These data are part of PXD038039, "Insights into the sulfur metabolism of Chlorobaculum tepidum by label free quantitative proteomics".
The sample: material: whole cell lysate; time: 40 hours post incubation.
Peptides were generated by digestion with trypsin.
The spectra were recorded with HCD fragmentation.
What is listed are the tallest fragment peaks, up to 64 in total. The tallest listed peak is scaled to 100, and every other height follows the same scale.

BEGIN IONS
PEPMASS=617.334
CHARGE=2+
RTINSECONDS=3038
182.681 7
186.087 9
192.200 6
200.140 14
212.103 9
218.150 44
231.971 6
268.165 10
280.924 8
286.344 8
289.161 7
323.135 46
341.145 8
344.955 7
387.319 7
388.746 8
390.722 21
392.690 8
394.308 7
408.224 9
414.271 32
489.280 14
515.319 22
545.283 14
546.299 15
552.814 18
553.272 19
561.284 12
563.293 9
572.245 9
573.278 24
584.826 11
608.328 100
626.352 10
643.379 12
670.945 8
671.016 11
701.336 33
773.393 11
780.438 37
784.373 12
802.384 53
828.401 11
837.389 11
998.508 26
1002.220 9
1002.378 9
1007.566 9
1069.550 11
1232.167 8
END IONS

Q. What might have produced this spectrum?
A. EPNLHQTPVAK, probability 0.99

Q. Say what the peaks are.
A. 218.15 y2, 414.27 y4, 515.32 y5, 643.38 y6, 780.44 y7, 390.72 y7++, 1007.57 y9, 552.81 y10++, 341.15 b3, 200.14 y2-H2O, 626.35 y6-NH3, 323.14 b3-H2O, 573.28 b5-H2O, 701.34 b6-H2O, 802.38 b7-H2O, 998.51 b9-H2O, 1069.55 b10-H2O, 608.33 precursor-H2O++, 212.10 internal-PN, 268.17 internal-PVA

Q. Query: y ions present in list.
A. y2, y4, y5, y6, y7, y9 and y10.

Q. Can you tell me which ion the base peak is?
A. mz=608.328; ion=precursor-H2O++; description=the whole peptide after loss of water

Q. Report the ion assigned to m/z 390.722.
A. Assignment for m/z 390.722: y7++, i.e. the last 7 residues (HQTPVAK), charge 2+.

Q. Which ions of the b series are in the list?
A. b3.